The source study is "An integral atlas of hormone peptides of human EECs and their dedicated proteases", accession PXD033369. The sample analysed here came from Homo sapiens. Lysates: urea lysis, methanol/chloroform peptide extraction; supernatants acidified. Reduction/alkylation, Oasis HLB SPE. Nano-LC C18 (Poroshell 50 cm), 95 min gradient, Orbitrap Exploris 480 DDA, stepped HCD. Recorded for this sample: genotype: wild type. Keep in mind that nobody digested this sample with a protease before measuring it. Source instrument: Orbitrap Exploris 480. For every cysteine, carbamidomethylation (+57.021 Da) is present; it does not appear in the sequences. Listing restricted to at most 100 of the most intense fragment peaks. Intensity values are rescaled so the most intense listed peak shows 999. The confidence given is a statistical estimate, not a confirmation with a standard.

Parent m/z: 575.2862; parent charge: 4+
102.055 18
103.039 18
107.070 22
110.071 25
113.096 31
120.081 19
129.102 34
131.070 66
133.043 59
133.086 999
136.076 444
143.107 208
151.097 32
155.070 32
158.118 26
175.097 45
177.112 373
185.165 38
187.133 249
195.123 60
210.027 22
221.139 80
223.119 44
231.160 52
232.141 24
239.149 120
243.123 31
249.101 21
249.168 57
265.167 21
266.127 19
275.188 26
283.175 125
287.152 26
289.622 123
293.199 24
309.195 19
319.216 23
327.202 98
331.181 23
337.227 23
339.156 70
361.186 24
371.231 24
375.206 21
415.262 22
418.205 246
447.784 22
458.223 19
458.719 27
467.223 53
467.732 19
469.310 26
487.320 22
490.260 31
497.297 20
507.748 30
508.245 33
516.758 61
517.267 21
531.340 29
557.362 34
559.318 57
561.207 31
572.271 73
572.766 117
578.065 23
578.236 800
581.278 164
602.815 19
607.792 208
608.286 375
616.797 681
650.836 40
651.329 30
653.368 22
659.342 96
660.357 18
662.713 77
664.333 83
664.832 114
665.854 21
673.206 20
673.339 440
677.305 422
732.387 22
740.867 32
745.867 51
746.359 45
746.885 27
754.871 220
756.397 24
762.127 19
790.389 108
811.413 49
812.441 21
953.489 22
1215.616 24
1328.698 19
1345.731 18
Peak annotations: y2 +RG at 232.141 | y3 +E at 361.186 | y4 +G at 418.205 | y5 +C at 578.236 | y5(2+) at 289.622 | y6 +V at 677.305 | y6(2+) at 339.156 | y7 +L at 790.389 | b2 +QH at 266.127 | b8(2+) at 467.223 | b9(2+) +V at 516.758 | b10(2+) +E at 581.278 | b11(2+) +A at 616.797 | b12(2+) +L at 673.339 | b13(2+) +Y at 754.871 | b14(2+) +L at 811.413 | y5-17 at 561.207 | b2-17 at 249.101 | b9-18(2+) at 507.748 | b9-17(2+) at 508.245 | b10-18(2+) at 572.271 | b10-17(2+) at 572.766 | b11-18(2+) at 607.792 | b11-17(2+) at 608.286 | b12-18(2+) at 664.333 | b12-17(2+) at 664.832 | b13-18(2+) at 745.867 | b13-17(2+) at 746.359 | immonium E at 102.055 | immonium H at 110.071 | immonium C(cam) at 133.043 | immonium Y at 136.076
ID: QHLCGSHLVEALYLVCGERG
Confidence: firm
Close rivals: none close
Monoisotopic mass: 2297.1045 Da
Error: +4.9 ppm
Matched intensity: 56%
Bonds covered: 12 of 19
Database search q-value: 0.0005
Precursor neutral mass: 2297.116 Da